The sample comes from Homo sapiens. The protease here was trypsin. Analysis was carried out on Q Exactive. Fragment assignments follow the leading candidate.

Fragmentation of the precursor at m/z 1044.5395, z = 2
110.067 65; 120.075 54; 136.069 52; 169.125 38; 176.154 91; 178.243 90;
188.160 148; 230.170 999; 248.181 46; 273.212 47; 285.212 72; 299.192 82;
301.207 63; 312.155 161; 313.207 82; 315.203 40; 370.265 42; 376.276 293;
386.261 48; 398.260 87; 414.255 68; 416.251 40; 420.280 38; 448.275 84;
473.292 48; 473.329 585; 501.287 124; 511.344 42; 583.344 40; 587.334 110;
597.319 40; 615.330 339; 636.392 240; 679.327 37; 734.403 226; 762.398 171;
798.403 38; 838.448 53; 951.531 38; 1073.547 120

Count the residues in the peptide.
Residues: 14.

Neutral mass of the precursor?
2087.064 Da; that is (m/z − 1.00728) times 2.

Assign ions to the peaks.
230.170 whole tag
473.329 y2
615.330 b4-CH4SO
376.276 y1
636.392 y3
762.398 y11^2
312.155 PVD internal
501.287 b3-CH4SO
1073.547 b8-CH4SO
414.255 b2-CH4SO
838.448 y5
951.531 y6
679.327 b4

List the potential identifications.
(+229.16)-M(+15.99)TSNFPVDLSDYPK(+229.16)
Reliability: 99%

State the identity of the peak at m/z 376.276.
What appears at m/z 376.276 is y1, namely the last residue (K), charge 1+.

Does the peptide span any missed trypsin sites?
Zero missed sites.